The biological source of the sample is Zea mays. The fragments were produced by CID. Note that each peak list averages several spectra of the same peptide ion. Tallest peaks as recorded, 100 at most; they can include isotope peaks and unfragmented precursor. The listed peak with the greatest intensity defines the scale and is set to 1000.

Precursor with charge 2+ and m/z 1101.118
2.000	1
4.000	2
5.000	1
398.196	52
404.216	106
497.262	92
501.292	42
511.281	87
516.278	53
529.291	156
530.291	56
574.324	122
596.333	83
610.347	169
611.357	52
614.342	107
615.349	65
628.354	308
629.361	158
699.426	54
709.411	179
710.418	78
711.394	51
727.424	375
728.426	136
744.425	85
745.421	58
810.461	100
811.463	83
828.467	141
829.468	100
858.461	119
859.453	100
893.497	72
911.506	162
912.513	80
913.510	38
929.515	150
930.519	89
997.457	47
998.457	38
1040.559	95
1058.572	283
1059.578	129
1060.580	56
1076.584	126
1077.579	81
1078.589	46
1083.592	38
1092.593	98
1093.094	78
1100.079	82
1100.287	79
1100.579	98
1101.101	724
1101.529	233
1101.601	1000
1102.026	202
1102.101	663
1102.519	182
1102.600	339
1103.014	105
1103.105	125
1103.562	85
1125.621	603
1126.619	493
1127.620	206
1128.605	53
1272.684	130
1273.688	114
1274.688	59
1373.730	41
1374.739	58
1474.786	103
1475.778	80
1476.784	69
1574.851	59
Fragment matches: 404.216 = y4+; 574.324 = y6+; 744.425 = y8+; 858.461 = y9+; 1125.621 = y12+; 1272.684 = y13+; 1373.730 = y14+; 1474.786 = y15+; 529.291 = b6+; 628.354 = b7+; 727.424 = b8+; 828.467 = b9+; 929.515 = b10+; 1076.584 = b11+; 511.281 = b6-H2O+; 610.347 = b7-H2O+; 709.411 = b8-H2O+; 810.461 = b9-H2O+; 911.506 = b10-H2O+; 1058.572 = b11-H2O+; 501.292 = a6+; 699.426 = a8+; 1092.593 = precursor-NH3++; 1101.101 = precursor++; 530.291 = b6+ iso1; 611.357 = b7-H2O+ iso1; 629.361 = b7+ iso1; 710.418 = b8-H2O+ iso1; 728.426 = b8+ iso1; 745.421 = y8+ iso1; 811.463 = b9-H2O+ iso1; 829.468 = b9+ iso1; 859.453 = y9+ iso1; 912.513 = b10-H2O+ iso1; 913.510 = b10-H2O+ iso2; 930.519 = b10+ iso1; 1059.578 = b11-H2O+ iso1; 1060.580 = b11-H2O+ iso2; 1077.579 = b11+ iso1; 1078.589 = b11+ iso2; 1093.094 = precursor-NH3++ iso1; 1101.601 = precursor++ iso1; 1102.101 = precursor++ iso2; 1102.600 = precursor++ iso3; 1126.619 = y12+ iso1; 1127.620 = y12+ iso2; 1128.605 = y12+ iso3; 1273.688 = y13+ iso1; 1274.688 = y13+ iso2; 1374.739 = y14+ iso1; 1475.778 = y15+ iso1; 1476.784 = y15+ iso2
Candidate peptides:
1) ISLGSAVVTTFPGLNGLGISAAR, probability 0.90
Modified residues: none
Formula: C98H165N27O30
Theoretical neutral mass: 2200.2216 Da
Matched intensity: 81%
Order not fixed by the main ion series: I1-A6, P12-L14, G16-L17, G18-I19, S20-R23